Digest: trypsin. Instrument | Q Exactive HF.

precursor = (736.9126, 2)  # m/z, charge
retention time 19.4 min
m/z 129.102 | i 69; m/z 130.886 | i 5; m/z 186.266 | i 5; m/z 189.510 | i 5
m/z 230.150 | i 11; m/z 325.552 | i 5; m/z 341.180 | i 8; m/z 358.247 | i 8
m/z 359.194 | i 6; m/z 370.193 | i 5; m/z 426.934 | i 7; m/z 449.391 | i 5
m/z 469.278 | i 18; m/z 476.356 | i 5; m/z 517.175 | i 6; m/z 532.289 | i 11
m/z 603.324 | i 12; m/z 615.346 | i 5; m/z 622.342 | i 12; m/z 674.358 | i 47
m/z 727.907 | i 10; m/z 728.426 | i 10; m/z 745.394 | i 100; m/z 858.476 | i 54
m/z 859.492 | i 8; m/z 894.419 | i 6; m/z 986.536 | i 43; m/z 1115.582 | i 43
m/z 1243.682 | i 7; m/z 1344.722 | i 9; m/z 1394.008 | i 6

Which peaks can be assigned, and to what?
230.15: b2 | 341.18: TKE-H2O internal | 358.25: b3 | 359.19: TKE internal | 469.28: b4-H2O | 532.29: y6 | 603.32: y7 | 615.35: b5 | 622.34: y13 2+ | 674.36: y8 | 727.91: precursor-H2O 2+ | 728.43: b6 | 745.39: y9 | 858.48: y10 | 986.54: y11 | 1115.58: y12 | 1243.68: y13 | 1344.72: y14

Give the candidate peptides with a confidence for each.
{"KTKEQIAAAAAASGR": "99%"}

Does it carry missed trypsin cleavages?
2 found, after K1 and K3.

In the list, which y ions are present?
y6, y7, y8, y9, y10, y11, y12, y13 and y14.